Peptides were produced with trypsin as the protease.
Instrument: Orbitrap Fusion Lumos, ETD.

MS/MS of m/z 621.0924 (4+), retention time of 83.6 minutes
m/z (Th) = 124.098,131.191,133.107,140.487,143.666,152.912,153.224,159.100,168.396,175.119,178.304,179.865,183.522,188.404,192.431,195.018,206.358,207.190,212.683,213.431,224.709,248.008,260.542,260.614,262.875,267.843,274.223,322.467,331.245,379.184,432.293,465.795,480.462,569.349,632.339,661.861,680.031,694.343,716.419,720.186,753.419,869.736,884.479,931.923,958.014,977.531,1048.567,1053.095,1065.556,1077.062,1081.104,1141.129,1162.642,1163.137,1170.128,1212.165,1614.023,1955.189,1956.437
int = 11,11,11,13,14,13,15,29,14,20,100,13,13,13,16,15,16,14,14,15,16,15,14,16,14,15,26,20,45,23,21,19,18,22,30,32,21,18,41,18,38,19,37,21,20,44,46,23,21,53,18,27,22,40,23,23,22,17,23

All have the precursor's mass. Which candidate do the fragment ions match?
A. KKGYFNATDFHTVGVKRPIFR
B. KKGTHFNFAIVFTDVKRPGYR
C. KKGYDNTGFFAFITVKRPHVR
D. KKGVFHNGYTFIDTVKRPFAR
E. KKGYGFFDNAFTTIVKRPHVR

KKGTHFNFAIVFTDVKRPGYR, listed as B. The c and z ion matches total 4 for A, 13 for B, 4 for C, 5 for D and 4 for E.

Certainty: 0.99
Annotation:
- y1, 175.119
- z1, 159.100
- z3, 379.184
- z5, 632.339
- z13^2, 753.419
- c2, 274.223
- c3, 331.245
- c4, 432.293
- c5, 569.349
- c6, 716.419
- c8, 977.531
- c9, 1048.567
- c19^2, 1081.104
- c20^2, 1162.642
- c20^2+i, 1163.137